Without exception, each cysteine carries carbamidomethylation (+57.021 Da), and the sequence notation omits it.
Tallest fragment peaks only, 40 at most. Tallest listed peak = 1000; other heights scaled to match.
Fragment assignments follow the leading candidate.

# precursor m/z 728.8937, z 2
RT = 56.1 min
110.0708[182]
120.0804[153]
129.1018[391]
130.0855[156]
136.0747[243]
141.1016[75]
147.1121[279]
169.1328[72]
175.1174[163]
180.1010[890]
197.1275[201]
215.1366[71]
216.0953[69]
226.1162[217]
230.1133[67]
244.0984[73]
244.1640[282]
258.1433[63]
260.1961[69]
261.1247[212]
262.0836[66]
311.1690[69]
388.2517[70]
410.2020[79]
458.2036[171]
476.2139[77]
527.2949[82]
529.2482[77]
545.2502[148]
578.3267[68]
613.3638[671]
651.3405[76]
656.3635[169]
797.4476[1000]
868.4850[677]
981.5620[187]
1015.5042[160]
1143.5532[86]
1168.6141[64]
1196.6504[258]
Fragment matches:
| m/z | ion |
|---|---|
| 147.1121 | y1 |
| 388.2517 | y3 |
| 613.3638 | y5 |
| 797.4476 | y7 |
| 868.4850 | y8 |
| 981.5620 | y9 |
| 1196.6504 | y11 |
| 261.1247 | b2 |
| 476.2139 | b4 |
| 129.1018 | y1-H2O |
| 130.0855 | y1-NH3 |
| 258.1433 | y2-NH3 |
| 197.1275 | b2-CH4SO |
| 311.1690 | b3-CH4SO |
| 458.2036 | b4-H2O |
| 215.1366 | internal TL |
| 216.0953 | internal NT |
| 226.1162 | internal PQ |
| 262.0836 | internal M[+15.9949]N |
| 410.2020 | internal PSPQ |
| 651.3405 | internal PSPQLQ |
Candidate: LM[+15.9949]NTLAPSPQLQK, high
Modified residues: oxidation on M2; Precursor mass error: -1.9 ppm; Bond coverage: 7 of 12; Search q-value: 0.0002; From protein: Transgelin (MEDL_38636, A0A8S3T4M4); Protein's organism: Mytilus edulis; Observed mass: 1455.773 Da; Order taken from the database: L1-M2, N3-T4, P7-S8, P9-Q10, L11-Q12

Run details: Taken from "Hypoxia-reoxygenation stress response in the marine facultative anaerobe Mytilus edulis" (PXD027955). The origin of the sample is Mytilus edulis. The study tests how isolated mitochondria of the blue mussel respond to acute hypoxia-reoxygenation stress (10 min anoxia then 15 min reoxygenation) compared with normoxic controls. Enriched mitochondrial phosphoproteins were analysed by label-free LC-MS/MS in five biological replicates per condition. Experimental condition: material: digestive gland mitochondria; extract: phosphoprotein enrichment; treatment: hypoxia-reoxygenation (10 min anoxia, 15 min reoxygenation). Protein cleavage by trypsin. Data acquired on Q Exactive.